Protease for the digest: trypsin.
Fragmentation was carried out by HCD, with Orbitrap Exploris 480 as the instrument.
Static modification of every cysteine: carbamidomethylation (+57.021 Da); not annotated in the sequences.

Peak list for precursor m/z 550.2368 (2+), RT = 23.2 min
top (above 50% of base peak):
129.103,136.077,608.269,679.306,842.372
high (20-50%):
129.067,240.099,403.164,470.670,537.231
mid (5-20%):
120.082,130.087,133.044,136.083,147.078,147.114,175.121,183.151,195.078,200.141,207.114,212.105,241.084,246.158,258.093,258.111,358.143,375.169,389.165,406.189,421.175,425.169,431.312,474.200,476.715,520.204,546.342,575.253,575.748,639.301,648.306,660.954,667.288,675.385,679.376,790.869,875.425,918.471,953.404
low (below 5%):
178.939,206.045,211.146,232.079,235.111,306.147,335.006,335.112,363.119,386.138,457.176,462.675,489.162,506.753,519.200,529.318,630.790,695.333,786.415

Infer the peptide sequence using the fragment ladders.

Since the precursor at m/z 550.2368 has charge 2+, its neutral mass is 1098.459 Da.

From a start of water plus a proton (19.018), the y ions read from the C-terminal end:
y1 175.121: +156.103 = R
y2 246.158: +71.037 = A
y3 406.189: +160.031 = C(+57.02)
y4 537.231: +131.042 = M
y5 608.269: +71.038 = A
y6 679.306: +71.037 = A
y7 842.372: +163.066 = Y
From the last y ion up to MH+: 257.09 = a gap that could be C(+57.02) + P, or E + Q

Start at 1.007 (a proton) and follow the b series from the N-terminus:
b2 258.111: +257.104 = a gap that could be A + W, or E + Q
b3 421.175: +163.064 = Y

Partial sequence: [257.104]YAAMCAR.

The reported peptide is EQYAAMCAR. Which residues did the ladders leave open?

257.104: EQ, 257.101 by calculation
Calculated mass 1098.459 Da; observed 1098.459 Da.

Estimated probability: 99%
Fragment annotation:
* 133.04 = imm. C(cam)
* 136.08 = imm. Y
* 175.12 = y1
* 207.11 = int. YA-CO
* 232.08 = int. CA
* 235.11 = int. YA
* 240.10 = b2-H2O
* 241.08 = b2-NH3
* 246.16 = y2
* 258.11 = b2
* 306.15 = int. YAA
* 363.12 = int. AMC
* 389.17 = y3-NH3
* 403.16 = b3-H2O
* 406.19 = y3
* 421.18 = b3
* 474.20 = b4-H2O
* 520.20 = y4-NH3
* 537.23 = y4
* 608.27 = y5
* 679.31 = y6
* 842.37 = y7
* 953.40 = y8-NH3